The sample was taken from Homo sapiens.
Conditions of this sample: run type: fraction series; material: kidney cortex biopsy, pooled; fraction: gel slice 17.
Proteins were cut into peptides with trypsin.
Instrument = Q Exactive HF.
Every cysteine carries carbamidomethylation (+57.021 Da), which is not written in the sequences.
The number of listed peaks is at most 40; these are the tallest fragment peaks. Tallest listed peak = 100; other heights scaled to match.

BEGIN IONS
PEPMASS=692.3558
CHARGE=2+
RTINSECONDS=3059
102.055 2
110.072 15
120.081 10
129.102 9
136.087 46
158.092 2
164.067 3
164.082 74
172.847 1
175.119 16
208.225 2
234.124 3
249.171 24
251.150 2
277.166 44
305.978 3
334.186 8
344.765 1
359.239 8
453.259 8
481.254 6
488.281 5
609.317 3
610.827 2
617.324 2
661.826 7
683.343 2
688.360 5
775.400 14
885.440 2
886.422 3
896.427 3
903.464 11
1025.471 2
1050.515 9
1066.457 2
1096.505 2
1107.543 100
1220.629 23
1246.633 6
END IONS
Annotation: 175.119 (y1), 359.239 (y3), 488.281 (y4), 617.324 (y5), 688.360 (y6), 775.400 (y7), 903.464 (y8), 1050.515 (y9), 1107.543 (y10), 1220.629 (y11), 610.827 (y11++), 164.082 (b1), 277.166 (b2), 334.186 (b3), 481.254 (b4), 609.317 (b5), 896.427 (b8), 1025.471 (b9), 1096.505 (b10), 158.092 (y1-NH3), 885.440 (y8-H2O), 886.422 (y8-NH3), 136.087 (a1), 249.171 (a2), 453.259 (a4), 683.343 (precursor-H2O++), 102.055 (Imm-E), 110.072 (Imm-H), 120.081 (Imm-F)
Top candidate: [+26.0157]-HLGFQSAEEALR
Posterior probability: 85%
Modifications: an acetaldehyde adduct on the N-terminus
Theoretical neutral mass: 1382.6943 Da
Mass error: +2.0 ppm
Intensity explained: 92%
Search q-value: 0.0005
Protein: Ketohexokinase (KHK, P50053)
Residues: 198-209
Taxon: Homo sapiens
Neutral mass: 1382.697 Da
Order not fixed by the main ion series: none